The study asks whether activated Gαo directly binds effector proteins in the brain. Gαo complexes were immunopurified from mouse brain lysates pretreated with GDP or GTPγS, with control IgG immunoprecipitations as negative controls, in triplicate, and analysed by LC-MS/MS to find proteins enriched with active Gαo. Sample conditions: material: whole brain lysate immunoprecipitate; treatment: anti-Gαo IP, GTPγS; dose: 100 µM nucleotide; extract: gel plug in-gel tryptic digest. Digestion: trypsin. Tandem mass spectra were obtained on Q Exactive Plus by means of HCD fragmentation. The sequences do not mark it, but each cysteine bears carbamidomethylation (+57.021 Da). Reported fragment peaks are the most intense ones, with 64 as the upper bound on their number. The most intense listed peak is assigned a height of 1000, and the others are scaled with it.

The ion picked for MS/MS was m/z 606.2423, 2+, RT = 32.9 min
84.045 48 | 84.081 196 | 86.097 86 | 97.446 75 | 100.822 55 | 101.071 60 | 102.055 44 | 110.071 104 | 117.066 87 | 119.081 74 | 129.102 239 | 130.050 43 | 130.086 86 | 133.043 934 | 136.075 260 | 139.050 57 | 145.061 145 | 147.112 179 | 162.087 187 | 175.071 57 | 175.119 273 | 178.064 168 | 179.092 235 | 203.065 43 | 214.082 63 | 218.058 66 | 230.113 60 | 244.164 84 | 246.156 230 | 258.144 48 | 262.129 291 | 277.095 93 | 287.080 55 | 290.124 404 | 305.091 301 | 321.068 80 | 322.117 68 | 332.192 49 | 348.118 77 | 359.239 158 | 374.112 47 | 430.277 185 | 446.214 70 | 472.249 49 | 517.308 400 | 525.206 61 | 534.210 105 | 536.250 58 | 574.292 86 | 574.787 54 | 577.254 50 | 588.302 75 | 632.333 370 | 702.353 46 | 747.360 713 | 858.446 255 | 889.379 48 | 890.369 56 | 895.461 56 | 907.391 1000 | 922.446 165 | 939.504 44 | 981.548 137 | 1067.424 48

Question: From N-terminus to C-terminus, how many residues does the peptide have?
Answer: Residue count: 11.

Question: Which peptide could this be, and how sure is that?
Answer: SGCCDDSALAR (99%)

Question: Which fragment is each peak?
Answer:
- y8, 907.391
- immonium C(cam), 133.043
- y7, 747.360
- y5, 517.308
- y6, 632.333
- b3, 305.091
- y1, 175.119
- y2, 246.156
- y4, 430.277
- y3, 359.239
- b2, 145.061
- y9++, 534.210
- a3, 277.095
- a2, 117.066
- immonium L/I, 86.097
- internal-CC, 321.068
- internal-GC, 218.058
- y9-H2O++, 525.206
- internal-DS-CO, 175.071
- y8-NH3, 890.369
- b3-H2O, 287.080
- y9, 1067.424
- y8-H2O, 889.379
- internal-DS, 203.065

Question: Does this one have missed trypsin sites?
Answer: No site was missed.

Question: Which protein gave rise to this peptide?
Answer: Calmodulin-regulated spectrin-associated protein 3 (Camsap3, Q80VC9), residues 1023 to 1033.

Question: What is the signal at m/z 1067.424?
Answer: It is y9 at m/z 1067.424: the last 9 residues (CCDDSALAR), charge 1+.

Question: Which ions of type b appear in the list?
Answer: b2 and b3.